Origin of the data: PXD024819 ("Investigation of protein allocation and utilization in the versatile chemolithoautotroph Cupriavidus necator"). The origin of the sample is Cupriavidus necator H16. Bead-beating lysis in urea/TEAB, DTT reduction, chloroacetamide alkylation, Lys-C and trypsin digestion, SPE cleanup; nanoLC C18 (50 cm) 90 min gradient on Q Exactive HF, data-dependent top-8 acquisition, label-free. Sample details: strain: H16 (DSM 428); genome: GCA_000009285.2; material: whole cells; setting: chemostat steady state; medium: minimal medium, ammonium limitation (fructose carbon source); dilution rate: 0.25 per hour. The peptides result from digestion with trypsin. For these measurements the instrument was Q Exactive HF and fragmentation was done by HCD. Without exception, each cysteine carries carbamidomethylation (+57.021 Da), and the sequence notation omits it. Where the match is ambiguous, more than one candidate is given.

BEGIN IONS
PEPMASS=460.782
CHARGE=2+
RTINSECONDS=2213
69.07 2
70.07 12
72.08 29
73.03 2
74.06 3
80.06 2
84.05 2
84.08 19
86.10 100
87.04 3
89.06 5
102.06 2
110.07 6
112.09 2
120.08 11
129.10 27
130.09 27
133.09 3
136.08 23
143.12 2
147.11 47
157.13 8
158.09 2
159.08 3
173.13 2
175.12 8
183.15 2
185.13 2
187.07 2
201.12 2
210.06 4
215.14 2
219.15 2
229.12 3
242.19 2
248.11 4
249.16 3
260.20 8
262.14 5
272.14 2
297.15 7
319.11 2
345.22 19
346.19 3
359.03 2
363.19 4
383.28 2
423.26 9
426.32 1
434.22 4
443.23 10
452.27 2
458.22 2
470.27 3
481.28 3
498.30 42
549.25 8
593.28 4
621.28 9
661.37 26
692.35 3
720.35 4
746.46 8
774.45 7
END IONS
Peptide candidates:
  RLLDYLK (confidence 80%)
  RVEIYLK (confidence 5%)
Another sequence also explains some of the peaks.
Measured neutral mass: 919.549 Da
Peak assignments (first sequence):
- immonium K-17, 84.08
- immonium L/I, 86.10
- immonium R-17, 112.09
- y1-18, 129.10
- y1-17, 130.09
- immonium Y, 136.08
- y1, 147.11
- internal LD-28, 201.12
- internal LD, 229.12
- y2-18, 242.19
- y2, 260.20
- b3, 383.28
- y3, 423.26
- p-17^2, 452.27
- b4-17, 481.28
- b4, 498.30
- b5, 661.37
- a6, 746.46
- b6, 774.45